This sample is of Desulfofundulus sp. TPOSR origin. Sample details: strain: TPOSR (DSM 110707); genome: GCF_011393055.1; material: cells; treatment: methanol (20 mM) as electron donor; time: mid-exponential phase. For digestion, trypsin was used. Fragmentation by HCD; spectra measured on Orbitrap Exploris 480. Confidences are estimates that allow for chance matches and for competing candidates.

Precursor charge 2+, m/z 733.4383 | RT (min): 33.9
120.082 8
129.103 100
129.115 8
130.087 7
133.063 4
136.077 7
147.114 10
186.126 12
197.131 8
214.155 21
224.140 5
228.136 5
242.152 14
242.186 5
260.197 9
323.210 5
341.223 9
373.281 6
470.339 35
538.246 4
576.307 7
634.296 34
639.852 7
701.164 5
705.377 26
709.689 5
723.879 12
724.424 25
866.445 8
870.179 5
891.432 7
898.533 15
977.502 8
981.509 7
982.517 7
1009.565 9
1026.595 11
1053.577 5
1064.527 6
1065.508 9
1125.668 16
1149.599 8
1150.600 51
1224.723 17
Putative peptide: QIVVQDEALPLLK - high
Monoisotopic mass: 1464.8552 Da | Precursor mass error: +4.7 ppm | Bond coverage: 8 of 12 | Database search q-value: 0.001 | Protein match: Thiamine thiazole synthase (thi4, A0A1M6K7G9) | Cleavage: one end was not made by the enzyme | Order not fixed by the main ion series: Q1-I2, D6-L9
Annotation: y1 = 147.114 | y2 = 260.197 | y3 = 373.281 | y4 = 470.339 | y8 = 898.533 | y9 = 1026.595 | y10 = 1125.668 | y11 = 1224.723 | b2 = 242.152 | b3 = 341.223 | y1-H2O = 129.103 | y1-NH3 = 130.087 | y2-H2O = 242.186 | y9-NH3 = 1009.565 | b2-H2O = 224.140 | b3-H2O = 323.210 | b8-NH3 = 866.445 | a2 = 214.155 | prec-H2O++ = 724.424